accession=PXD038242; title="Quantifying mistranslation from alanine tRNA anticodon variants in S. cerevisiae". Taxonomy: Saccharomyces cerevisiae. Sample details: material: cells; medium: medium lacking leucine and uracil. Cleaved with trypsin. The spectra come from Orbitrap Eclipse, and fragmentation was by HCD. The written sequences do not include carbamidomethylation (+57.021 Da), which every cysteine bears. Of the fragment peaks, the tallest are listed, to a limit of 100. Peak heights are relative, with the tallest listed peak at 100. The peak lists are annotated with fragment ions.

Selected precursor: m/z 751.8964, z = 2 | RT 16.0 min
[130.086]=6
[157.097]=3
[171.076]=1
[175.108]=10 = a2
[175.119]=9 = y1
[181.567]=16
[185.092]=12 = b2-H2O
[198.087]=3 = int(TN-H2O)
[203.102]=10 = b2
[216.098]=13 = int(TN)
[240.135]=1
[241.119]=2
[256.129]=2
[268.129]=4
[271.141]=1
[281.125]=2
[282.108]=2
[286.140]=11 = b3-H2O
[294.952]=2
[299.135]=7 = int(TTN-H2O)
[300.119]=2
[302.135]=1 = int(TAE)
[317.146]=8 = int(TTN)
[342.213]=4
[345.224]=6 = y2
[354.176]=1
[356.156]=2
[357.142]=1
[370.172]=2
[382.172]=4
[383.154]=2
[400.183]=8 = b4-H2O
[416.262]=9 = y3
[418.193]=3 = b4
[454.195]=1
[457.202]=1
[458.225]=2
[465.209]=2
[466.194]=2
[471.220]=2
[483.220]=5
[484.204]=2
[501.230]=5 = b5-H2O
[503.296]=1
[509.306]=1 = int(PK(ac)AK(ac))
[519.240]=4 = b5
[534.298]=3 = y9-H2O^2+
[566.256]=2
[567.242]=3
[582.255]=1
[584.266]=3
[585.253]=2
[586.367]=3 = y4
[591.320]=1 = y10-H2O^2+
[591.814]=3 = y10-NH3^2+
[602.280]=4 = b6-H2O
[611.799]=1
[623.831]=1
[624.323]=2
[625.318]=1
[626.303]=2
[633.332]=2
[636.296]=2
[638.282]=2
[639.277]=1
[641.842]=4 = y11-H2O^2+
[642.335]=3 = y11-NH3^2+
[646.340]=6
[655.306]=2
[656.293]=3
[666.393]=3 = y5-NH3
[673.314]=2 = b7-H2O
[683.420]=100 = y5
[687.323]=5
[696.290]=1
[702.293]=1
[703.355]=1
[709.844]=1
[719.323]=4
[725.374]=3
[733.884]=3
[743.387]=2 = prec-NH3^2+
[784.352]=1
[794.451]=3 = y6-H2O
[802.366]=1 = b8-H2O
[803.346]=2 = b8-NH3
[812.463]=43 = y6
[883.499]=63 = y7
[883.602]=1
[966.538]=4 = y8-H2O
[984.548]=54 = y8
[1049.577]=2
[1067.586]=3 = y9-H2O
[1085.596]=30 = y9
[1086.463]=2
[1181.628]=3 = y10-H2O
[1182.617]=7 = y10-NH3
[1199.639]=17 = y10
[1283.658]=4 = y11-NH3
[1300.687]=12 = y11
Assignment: TTTNTTAEPK(ac)AK(ac)R - 90%
PTMs: acetylation on K10 and acetylation on K12
Formula: C62H107N19O24
Monoisotopic mass: 1501.7736 Da
Mass error: +3.1 ppm
Share of listed intensity explained: 78%
Bond coverage: 11 of 12
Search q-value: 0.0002
Precursor neutral mass: 1501.778 Da